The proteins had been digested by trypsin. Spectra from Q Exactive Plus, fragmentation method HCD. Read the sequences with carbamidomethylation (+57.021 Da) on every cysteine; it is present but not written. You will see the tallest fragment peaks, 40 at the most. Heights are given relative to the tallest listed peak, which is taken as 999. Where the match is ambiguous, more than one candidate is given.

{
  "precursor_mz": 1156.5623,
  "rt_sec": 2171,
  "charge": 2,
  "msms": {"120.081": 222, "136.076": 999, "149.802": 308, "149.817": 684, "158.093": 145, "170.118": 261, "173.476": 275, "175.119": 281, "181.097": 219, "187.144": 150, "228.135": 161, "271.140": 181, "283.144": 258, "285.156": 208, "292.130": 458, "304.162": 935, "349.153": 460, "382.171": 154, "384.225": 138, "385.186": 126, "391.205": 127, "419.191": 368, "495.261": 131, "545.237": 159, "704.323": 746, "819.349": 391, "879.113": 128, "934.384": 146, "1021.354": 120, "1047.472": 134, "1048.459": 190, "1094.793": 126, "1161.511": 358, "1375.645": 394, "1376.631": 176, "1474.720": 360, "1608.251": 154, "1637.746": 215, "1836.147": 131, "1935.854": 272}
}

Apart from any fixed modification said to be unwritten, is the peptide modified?
Yes. What should be reported: hydroxyisobutyrylation on K9.

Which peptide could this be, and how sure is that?
YQGVNLYVK[hydroxyisobutyryl]NLDDGIDDER (prob. 90%)

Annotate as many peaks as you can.
175.12: y(1) +R; 304.16: y(2) +E; 419.19: y(3) +D; 704.32: y(6) +GID; 819.35: y(7) +D; 934.38: y(8) +D; 1047.47: y(9) +L; 1161.51: y(10) +N; 1375.65: y(11) +K[hydroxyisobutyryl]; 1474.72: y(12) +V; 1637.75: y(13) +Y; 292.13: b(2) +YQ; 349.15: b(3) +G; 158.09: y(1)-NH3; 545.24: b(5)-NH3; 228.14: internal NL; 271.14: internal GVN; 285.16: internal QGV; 384.23: internal GVNL; 136.08: immonium Y

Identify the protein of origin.
Polyadenylate-binding protein 1 (Pabpc1, P29341), residues 291 to 309.

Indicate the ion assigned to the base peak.
The peak at m/z 136.076 is the ion immonium Y, which here means the immonium ion of tyrosine.

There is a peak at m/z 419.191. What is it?
m/z 419.191 is identified as y(3), representing the last 3 residues (DER), charge 1+.

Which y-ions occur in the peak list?
y1, y2, y3, y6, y7, y8, y9, y10, y11, y12 and y13.